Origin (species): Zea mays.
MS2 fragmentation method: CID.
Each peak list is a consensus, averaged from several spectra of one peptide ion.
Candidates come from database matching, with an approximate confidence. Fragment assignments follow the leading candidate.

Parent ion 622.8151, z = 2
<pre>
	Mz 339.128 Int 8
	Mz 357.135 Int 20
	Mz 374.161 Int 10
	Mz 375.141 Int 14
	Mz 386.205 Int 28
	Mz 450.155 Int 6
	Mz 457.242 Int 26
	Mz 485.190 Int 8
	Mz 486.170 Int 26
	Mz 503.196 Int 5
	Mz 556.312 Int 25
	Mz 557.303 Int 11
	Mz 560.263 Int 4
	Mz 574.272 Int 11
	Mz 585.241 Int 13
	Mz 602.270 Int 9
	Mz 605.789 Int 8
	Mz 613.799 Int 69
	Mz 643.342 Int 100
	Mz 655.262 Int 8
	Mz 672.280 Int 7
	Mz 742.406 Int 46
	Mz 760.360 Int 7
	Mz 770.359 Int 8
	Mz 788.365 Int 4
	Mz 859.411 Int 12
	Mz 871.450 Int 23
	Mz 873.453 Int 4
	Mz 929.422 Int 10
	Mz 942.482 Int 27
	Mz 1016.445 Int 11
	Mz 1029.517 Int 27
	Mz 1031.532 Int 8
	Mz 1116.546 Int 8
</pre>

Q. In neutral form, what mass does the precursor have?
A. 1243.616 Da, i.e. (m/z − 1.00728) × 2.

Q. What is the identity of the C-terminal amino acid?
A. Residue: arginine (R).

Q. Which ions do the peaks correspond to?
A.
| m/z | ion |
|---|---|
| 357.135 | b4-NH3 |
| 374.161 | b4 |
| 375.141 | int. SSAE |
| 386.205 | y4 |
| 457.242 | y5 |
| 485.190 | b5-H2O |
| 486.170 | b5-NH3 |
| 503.196 | b5 |
| 556.312 | y6 |
| 574.272 | a6 |
| 585.241 | b6-NH3 |
| 602.270 | b6 |
| 613.799 | precursor-H2O 2+ |
| 643.342 | y7 |
| 672.280 | b7-NH3 |
| 742.406 | y8 |
| 770.359 | b8-H2O |
| 788.365 | b8 |
| 859.411 | b9 |
| 871.450 | y9 |
| 942.482 | y10 |
| 1029.517 | y11 |
| 1116.546 | y12 |

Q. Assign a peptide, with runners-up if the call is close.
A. QSSAEVSVAPGGR, very strong

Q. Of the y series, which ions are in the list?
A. y4, y5, y6, y7, y8, y9, y10, y11 and y12.

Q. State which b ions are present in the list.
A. b4, b5, b6, b8 and b9.

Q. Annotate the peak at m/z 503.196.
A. Peak at m/z 503.196, assigned b5: the first 5 residues (QSSAE), charge 1+.